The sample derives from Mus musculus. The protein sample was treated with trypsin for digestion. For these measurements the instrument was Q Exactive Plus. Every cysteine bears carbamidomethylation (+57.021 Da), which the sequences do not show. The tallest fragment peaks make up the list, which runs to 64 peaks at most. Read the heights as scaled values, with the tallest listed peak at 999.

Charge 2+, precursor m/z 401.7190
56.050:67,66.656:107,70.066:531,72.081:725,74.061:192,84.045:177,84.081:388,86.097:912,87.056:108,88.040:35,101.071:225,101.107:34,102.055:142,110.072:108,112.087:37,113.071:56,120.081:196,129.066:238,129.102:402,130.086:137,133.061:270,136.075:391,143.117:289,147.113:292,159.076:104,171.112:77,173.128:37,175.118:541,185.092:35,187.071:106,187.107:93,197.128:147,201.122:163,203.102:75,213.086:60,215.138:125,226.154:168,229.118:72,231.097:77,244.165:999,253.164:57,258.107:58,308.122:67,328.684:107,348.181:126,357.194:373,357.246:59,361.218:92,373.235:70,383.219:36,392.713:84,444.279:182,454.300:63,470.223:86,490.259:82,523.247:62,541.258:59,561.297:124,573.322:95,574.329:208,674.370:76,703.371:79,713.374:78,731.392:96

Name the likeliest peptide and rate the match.
* AGTESLPK - 99%

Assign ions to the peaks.
ion	m/z
Imm-P	70.066
Imm-T	74.061
Imm-E-18	84.045
Imm-K-17	84.081
Imm-L/I	86.097
a2	101.071
Imm-K	101.107
Imm-E	102.055
b2	129.066
y1-18	129.102
y1-17	130.086
y1	147.113
y2-18	226.154
y2	244.165
y6-18(2+)	328.684
y7-18(2+)	357.194
y3	357.246
prec-18(2+)	392.713
y4	444.279
b6-18	541.258
y5	573.322
y6	674.370
y7-18	713.374
y7	731.392

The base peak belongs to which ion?
m/z 244.165 represents y2, namely the last 2 residues (PK), charge 1+.

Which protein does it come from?
Small ribosomal subunit protein mS39 (Ptcd3, Q14C51), residues 39 to 46.

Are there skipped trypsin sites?
None present.